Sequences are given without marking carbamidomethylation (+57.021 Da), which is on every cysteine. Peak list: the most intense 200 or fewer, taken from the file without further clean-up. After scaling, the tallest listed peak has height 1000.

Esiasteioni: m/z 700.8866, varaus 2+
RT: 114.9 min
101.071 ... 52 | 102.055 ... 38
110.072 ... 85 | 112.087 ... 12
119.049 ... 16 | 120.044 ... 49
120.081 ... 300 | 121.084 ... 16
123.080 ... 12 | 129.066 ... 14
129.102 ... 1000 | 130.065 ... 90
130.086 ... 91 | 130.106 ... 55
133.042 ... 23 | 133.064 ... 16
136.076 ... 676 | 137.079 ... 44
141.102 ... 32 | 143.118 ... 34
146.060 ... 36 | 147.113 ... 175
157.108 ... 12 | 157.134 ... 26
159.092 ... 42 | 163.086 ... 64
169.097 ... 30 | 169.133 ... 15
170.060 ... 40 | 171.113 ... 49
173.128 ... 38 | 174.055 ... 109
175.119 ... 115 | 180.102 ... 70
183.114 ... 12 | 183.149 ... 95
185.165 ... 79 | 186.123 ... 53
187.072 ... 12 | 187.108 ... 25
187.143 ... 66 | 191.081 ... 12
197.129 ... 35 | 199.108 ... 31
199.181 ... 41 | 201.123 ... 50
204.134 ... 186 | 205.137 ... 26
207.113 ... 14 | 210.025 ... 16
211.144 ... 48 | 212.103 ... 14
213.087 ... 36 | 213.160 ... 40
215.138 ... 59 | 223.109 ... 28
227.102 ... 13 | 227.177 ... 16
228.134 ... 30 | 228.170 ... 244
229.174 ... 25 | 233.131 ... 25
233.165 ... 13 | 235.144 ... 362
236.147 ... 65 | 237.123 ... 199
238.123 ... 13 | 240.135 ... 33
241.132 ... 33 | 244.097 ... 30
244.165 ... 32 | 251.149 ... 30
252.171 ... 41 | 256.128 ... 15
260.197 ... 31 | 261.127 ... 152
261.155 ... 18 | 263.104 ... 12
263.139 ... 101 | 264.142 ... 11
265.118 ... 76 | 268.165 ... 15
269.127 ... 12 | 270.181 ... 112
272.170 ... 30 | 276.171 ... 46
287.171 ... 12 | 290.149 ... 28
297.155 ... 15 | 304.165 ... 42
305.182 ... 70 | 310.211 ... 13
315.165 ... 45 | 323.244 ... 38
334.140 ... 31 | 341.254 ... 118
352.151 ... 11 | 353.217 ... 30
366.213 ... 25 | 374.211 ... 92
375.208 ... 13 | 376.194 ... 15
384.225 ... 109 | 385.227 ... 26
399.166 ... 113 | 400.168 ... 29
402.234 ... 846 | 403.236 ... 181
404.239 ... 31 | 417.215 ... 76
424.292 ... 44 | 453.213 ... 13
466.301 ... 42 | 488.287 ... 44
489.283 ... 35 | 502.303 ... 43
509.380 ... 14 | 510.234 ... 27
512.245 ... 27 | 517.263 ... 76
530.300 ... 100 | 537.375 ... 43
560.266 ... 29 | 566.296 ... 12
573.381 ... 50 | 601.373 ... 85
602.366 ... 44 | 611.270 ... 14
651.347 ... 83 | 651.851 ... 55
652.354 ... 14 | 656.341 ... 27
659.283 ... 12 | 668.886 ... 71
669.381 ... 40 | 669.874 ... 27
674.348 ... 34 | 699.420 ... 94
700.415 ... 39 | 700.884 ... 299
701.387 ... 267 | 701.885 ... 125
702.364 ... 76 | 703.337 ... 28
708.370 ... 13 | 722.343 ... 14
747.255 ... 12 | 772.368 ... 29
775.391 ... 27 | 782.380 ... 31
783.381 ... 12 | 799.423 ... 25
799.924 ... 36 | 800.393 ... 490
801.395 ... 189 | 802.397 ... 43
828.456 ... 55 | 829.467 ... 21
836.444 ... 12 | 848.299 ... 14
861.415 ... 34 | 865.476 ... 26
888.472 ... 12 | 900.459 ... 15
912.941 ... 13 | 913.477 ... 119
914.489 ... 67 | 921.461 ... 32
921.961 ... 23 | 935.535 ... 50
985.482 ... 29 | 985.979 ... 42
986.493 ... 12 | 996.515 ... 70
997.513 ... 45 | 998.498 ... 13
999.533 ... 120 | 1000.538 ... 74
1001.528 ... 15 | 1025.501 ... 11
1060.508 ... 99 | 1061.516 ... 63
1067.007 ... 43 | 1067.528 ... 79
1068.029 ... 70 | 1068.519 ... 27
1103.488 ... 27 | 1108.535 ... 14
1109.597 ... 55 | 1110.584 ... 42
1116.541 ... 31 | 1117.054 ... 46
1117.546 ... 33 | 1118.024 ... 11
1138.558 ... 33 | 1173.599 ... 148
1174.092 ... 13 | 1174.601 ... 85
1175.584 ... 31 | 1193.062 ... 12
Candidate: VKIM(ox)LPWDPTGK, probability 0.99
Chemical formula: C65H105N15O17S
Calculated mass: 1399.7534 Da
Explained intensity: 51%
Protein match: Small ribosomal subunit protein uS3 (RPS3, P23396)
Residues: 186-197
Species: Homo sapiens
Neutral mass: 1399.759 Da
Order taken from the database: none
Labelled peaks: 129.102 y1-H2O | 130.086 y1-NH3 | 130.106 y1-H2O 13C | 147.113 y1 | 159.092 Imm-W | 186.123 y2-H2O | 187.108 y2-NH3 | 204.134 y2 | 205.137 y2 13C | 211.144 b2-NH3 | 228.170 b2 | 229.174 b2 13C | 256.128 int(PTG) | 287.171 y3-H2O | 305.182 y3 | 323.244 b3-H2O | 341.254 b3 | 374.211 int(IM(ox)L) | 384.225 y4-H2O | 385.227 y4-H2O 13C | 399.166 int(PWD) | 400.168 int(PWD) 13C | 402.234 y4 | 403.236 y4 13C | 404.239 y4 13C2 | 424.292 b4-CH4SO | 488.287 b4 | 502.303 int(KIM(ox)L) | 517.263 y5 | 537.375 b5-CH4SO | 573.381 a5 | 601.373 b5 | 651.347 y11++ | 651.851 y11++ 13C | 652.354 y11++ 13C2 | 668.886 prec-CH4SO++ | 700.884 prec++ | 701.387 prec++ 13C | 701.885 prec++ 13C2 | 703.337 y6 | 782.380 y7-H2O | 783.381 y7-H2O 13C | 800.393 y7 | 801.395 y7 13C | 802.397 y7 13C2 | 913.477 y8 | 935.535 b8-CH4SO | 996.515 y9-CH4SO | 997.513 y9-CH4SO 13C | 999.533 b8 | 1000.538 b8 13C | 1060.508 y9 | 1061.516 y9 13C | 1109.597 y10-CH4SO | 1173.599 y10 | 1174.601 y10 13C

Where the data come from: Sample origin: Homo sapiens. Recorded for this sample: strain: primary erythroid progenitor (CFU-E) cells; material: whole cell lysate; clinical group: healthy donor; treatment: unstimulated, growth factor deprived; method: label-free LC-MS/MS, Q Exactive. Enzyme used for proteolysis: trypsin. These are HCD spectra.